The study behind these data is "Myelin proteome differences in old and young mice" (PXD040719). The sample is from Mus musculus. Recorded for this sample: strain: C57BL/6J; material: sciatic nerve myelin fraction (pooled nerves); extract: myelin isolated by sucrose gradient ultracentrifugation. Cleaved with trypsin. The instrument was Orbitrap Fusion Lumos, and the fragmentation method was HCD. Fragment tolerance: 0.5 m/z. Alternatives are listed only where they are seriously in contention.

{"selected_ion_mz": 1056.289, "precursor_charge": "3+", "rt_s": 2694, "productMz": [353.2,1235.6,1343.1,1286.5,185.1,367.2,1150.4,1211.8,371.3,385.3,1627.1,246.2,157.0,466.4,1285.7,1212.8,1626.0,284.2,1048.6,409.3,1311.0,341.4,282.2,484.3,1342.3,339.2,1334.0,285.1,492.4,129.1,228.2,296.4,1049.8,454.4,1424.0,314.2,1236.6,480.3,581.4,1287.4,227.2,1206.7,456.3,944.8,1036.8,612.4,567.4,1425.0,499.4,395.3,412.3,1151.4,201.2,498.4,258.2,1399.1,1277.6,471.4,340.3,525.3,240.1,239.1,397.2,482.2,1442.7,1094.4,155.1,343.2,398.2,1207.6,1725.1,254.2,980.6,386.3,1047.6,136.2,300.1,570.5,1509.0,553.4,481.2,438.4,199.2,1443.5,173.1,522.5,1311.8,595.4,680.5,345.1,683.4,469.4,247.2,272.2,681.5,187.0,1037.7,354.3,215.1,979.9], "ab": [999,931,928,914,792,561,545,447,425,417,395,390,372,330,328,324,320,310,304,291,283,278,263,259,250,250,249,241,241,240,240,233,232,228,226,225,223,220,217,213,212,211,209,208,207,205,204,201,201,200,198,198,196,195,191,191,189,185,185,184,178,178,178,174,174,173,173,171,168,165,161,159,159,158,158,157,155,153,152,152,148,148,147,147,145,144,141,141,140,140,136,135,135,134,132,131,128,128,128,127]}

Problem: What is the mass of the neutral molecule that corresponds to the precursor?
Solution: Using (m/z − 1.00728) × 3, the mass is 3165.845 Da.

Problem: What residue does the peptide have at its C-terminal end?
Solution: Valine (V)

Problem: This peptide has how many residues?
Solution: Peptide length = 29 residues.

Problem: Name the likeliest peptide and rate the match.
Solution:
1. LAVSILTGINLLAYVSDLVYSTRLVFVKV	very strong

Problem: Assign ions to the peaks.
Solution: 136.2 is imm(Y), 157.0 is a2, 185.1 is b2, 228.2 is y2-H2O, 246.2 is y2, 284.2 is b3, 296.4 is y5^2, 343.2 is a4, 345.1 is y3, 353.2 is b4-H2O or y6^2, 371.3 is b4, 456.3 is a5, 466.4 is b5-H2O, 484.3 is b5, 492.4 is y4, 680.5 is b7-H2O, 944.8 is y16^2, 1036.8 is y18^2, 1048.6 is y9, 1049.8 is y9 isotope, 1150.4 is y20^2, 1206.7 is y21^2, 1211.8 is y10, 1212.8 is y10 isotope, 1235.6 is y22^2, 1285.7 is y23^2, 1342.3 is y24^2, 1399.1 is y25^2, 1442.7 is b14 or y26^2, 1626.0 is y14, 1627.1 is y14 isotope, 1725.1 is y15

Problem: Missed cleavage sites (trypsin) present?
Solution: The count is 2, after R23 and K28.